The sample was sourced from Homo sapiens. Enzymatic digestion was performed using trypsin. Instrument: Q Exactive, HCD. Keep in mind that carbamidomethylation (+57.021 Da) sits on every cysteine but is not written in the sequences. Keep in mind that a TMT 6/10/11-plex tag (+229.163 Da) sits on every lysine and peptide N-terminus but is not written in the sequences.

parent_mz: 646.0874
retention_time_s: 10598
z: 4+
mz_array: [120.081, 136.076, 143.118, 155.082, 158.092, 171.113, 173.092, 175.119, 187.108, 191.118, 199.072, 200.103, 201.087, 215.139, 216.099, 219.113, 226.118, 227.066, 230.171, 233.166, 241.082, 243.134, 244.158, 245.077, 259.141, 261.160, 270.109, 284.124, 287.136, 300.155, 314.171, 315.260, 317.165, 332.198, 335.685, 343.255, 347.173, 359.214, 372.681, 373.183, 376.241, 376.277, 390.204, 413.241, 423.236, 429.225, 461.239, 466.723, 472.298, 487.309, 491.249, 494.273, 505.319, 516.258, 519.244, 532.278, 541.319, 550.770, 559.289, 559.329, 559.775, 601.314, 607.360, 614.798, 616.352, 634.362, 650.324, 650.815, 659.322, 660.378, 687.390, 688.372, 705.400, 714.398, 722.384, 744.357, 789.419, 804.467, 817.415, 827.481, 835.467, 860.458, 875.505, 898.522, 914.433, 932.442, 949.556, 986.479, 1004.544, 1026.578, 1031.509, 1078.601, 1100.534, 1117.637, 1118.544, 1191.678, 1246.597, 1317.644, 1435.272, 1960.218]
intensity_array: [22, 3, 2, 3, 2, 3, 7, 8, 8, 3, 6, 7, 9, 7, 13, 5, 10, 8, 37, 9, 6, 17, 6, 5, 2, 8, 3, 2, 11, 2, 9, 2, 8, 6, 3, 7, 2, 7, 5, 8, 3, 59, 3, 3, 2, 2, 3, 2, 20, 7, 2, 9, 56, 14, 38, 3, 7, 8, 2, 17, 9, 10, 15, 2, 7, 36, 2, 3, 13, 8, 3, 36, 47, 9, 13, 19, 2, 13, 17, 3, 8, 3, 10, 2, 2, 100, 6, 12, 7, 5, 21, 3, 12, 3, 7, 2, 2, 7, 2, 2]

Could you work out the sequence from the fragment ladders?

The precursor ion at m/z 646.0874 carries charge 4+, so its neutral mass is 2580.320 Da.

y series, read from the C-terminus, beginning at water plus a proton (19.018):
y1 376.277: +357.259 = K(+229.16)
y2 505.319: +129.042 = E
y3 634.362: +129.043 = E
y4 705.400: +71.038 = A
y5 804.467: +99.067 = V
y6 875.505: +71.038 = A
y7 1004.544: +129.039 = E
y8 1117.637: +113.093 = L/I
Delta mass, final y ion to intact peptide (MH+): 1463.69 = a gap (residues unknown)

With a proton (1.007) as the starting point, the b ladder from the N-terminus reads:
b1 343.255: +342.248 = L/I with the terminal +229.16
b2 472.298: +129.043 = E
b3 559.329: +87.031 = S
b4 688.372: +129.043 = E
b5 817.415: +129.043 = E
b6 932.442: +115.027 = D
b7 1031.509: +99.067 = V
b8 1118.544: +87.035 = S
b9 1246.597: +128.053 = Q
b10 1317.644: +71.047 = A

Across the two ladders, b 1317.644 to the complement of y 1117.637: 147.05 = F

Peptide match LESEEDVSQAFLEAVAEEK; calc. mass 2580.321 Da. The mass differences alone cannot distinguish L from I.

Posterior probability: 99%
Fragment ions: 376.277 [y1], 505.319 [y2], 634.362 [y3], 705.400 [y4], 804.467 [y5], 875.505 [y6], 1004.544 [y7], 1117.637 [y8], 343.255 [b1], 472.298 [b2], 559.329 [b3], 688.372 [b4], 817.415 [b5], 932.442 [b6], 1031.509 [b7], 1118.544 [b8], 1246.597 [b9], 1317.644 [b10], 487.309 [y2-H2O], 244.158 [y2-H2O^2+], 616.352 [y3-H2O], 687.390 [y4-H2O], 541.319 [b3-H2O], 914.433 [b6-H2O], 1100.534 [b8-H2O], 315.260 [a1], 660.378 [a4], 789.419 [a5], 143.118 [internal AV-CO], 171.113 [internal AV], 173.092 [internal EA-CO], 187.108 [internal VS], 191.118 [internal AF-CO], 200.103 [internal QA], 201.087 [internal EA], 215.139 [internal LE-CO], 216.099 [internal SQ], 219.113 [internal AF], 227.066 [internal ED-H2O], 233.166 [internal FL-CO], 243.134 [internal LE], 245.077 [internal ED], 261.160 [internal FL], 287.136 [internal SQA], 300.155 [internal EAV], 314.171 [internal LEA], 332.198 [internal AFL], 347.173 [internal QAF], 390.204 [internal FLE], 413.241 [internal LEAV], 461.239 [internal AFLE], 120.081 [imm. F], 230.171 [whole tag]